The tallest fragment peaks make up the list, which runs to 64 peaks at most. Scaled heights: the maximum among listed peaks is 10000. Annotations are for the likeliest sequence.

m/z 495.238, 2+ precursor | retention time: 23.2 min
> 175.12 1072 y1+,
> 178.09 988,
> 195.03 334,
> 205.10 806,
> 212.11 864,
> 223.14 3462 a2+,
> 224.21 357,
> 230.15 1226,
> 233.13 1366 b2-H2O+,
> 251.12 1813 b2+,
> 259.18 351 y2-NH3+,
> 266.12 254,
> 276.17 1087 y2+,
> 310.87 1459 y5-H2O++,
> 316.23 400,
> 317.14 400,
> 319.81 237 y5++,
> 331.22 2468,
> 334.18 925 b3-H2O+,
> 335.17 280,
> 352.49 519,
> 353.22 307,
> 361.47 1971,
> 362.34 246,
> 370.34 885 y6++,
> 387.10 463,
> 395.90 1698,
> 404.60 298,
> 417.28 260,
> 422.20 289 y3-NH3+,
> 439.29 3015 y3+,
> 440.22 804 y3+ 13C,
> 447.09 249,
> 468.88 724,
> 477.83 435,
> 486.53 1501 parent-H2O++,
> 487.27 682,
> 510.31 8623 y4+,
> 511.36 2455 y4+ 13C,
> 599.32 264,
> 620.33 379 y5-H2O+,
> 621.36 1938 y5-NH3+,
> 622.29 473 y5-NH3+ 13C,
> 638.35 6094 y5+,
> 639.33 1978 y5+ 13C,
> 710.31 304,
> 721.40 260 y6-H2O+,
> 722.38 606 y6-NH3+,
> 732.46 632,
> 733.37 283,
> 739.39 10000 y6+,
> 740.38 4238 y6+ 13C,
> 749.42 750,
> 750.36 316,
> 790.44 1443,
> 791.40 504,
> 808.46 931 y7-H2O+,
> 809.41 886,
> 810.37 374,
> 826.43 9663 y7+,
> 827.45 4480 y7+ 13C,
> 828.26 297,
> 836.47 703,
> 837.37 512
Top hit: YSTQAYTR
Confidence: near certain
Monoisotopic mass: 988.4614 Da

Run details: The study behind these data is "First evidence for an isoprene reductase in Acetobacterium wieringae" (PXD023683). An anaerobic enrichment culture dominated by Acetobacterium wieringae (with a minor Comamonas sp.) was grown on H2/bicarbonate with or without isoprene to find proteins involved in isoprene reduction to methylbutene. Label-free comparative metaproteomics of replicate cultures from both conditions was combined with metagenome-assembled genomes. Experimental condition: organism: enrichment culture (Acetobacterium wieringae and Comamonas sp.); material: cells; medium: H2/bicarbonate minimal medium; treatment: no isoprene; time: 10 days. The enzyme used for digestion was trypsin. Recorded with HCD fragmentation (instrument: Orbitrap Fusion Lumos). Fragment m/z values are accurate only to about 0.5.